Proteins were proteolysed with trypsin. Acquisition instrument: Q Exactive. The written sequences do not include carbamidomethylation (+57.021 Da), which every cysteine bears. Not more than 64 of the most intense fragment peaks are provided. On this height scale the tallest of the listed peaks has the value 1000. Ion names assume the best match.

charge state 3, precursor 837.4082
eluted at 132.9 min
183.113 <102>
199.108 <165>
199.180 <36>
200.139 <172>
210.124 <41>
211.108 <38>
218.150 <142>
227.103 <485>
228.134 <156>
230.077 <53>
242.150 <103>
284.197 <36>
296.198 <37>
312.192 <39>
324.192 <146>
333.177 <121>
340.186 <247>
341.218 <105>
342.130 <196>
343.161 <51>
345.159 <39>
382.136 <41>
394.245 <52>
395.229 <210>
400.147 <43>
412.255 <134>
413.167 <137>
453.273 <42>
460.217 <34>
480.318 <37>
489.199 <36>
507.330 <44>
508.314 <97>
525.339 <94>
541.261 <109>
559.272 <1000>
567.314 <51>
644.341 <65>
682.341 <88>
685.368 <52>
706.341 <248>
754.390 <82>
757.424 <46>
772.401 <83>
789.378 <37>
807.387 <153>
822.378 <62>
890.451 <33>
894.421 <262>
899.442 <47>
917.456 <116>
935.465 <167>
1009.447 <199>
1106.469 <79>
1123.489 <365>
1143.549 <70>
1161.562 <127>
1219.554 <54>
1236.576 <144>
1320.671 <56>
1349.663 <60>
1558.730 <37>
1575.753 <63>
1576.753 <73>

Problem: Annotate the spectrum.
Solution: 218.150 (y2), 333.177 (y3), 559.272 (y5), 706.341 (y6), 807.387 (y7), 894.421 (y8), 1009.447 (y9), 1123.489 (y10), 1236.576 (y11), 1349.663 (y12), 1575.753 (y14), 228.134 (b2), 341.218 (b3), 412.255 (b4), 525.339 (b5), 685.368 (b6), 772.401 (b7), 935.465 (b8), 1161.562 (b10), 541.261 (y5-H2O), 345.159 (y6-NH3 2+), 789.378 (y7-H2O), 1106.469 (y10-NH3), 1219.554 (y11-NH3), 1558.730 (y14-NH3), 210.124 (b2-H2O), 211.108 (b2-NH3), 324.192 (b3-NH3), 394.245 (b4-H2O), 395.229 (b4-NH3), 507.330 (b5-H2O), 508.314 (b5-NH3), 754.390 (b7-H2O), 917.456 (b8-H2O), 1143.549 (b10-H2O), 200.139 (a2), 199.108 (int(PE-CO)), 227.103 (int(PE)), 230.077 (int(ND)), 284.197 (int(VLA)), 340.186 (int(PEL)), 342.130 (int(PED)), 343.161 (int(LND)), 413.167 (int(PEDA)), 453.273 (int(PELL)), 489.199 (int(FPED)), 567.314 (int(PELLN)), 682.341 (int(PELLND)), 1576.753 (y14 isotope)

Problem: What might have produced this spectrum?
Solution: QVLALCSYPELLNDSTFPEDAK
Match probability: 0.99